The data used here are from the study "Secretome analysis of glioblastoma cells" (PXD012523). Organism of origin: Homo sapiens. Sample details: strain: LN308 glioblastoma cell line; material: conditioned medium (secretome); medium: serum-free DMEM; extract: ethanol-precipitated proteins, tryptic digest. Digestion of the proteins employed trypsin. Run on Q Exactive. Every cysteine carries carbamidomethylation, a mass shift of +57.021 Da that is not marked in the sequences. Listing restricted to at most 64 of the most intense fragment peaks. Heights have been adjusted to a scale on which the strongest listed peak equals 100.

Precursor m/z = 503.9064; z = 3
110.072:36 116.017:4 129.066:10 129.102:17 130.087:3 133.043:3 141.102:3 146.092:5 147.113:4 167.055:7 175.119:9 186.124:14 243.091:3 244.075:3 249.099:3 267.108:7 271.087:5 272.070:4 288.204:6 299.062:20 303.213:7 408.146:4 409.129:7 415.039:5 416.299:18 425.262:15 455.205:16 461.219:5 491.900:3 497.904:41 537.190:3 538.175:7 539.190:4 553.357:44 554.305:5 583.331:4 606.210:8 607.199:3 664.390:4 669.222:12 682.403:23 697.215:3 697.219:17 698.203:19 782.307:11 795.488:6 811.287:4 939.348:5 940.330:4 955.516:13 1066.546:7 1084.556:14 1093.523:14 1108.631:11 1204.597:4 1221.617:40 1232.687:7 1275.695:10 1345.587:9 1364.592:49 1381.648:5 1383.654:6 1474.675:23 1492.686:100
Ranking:
  QCHECIEHIRK (99%)
PTMs: only the fixed ones | Mass error: -0.2 ppm | Share of listed intensity explained: 50% | Bonds covered: 10 of 10 | Organism: Homo sapiens | Order not shown by the fragments: none
Fragment assignments: [(110.072, "imm H"), (129.102, "y1-H2O"), (130.087, "y1-NH3"), (133.043, "imm C(cam)"), (147.113, "y1"), (249.099, "internal HE-H2O"), (267.108, "internal HE"), (271.087, "b2-H2O"), (272.070, "b2-NH3"), (303.213, "y2"), (408.146, "b3-H2O"), (409.129, "b3-NH3"), (416.299, "y3"), (461.219, "y10(3+)"), (497.904, "precursor-H2O(3+)"), (537.190, "b4-H2O"), (538.175, "b4-NH3"), (553.357, "y4"), (664.390, "y5-H2O"), (682.403, "y5"), (697.219, "b5-H2O"), (698.203, "b5-NH3"), (795.488, "y6"), (811.287, "b6-NH3"), (939.348, "b7-H2O"), (940.330, "b7-NH3"), (955.516, "y7"), (1066.546, "y8-H2O"), (1084.556, "y8"), (1204.597, "y9-NH3"), (1221.617, "y9"), (1345.587, "b10-H2O"), (1381.648, "y10")]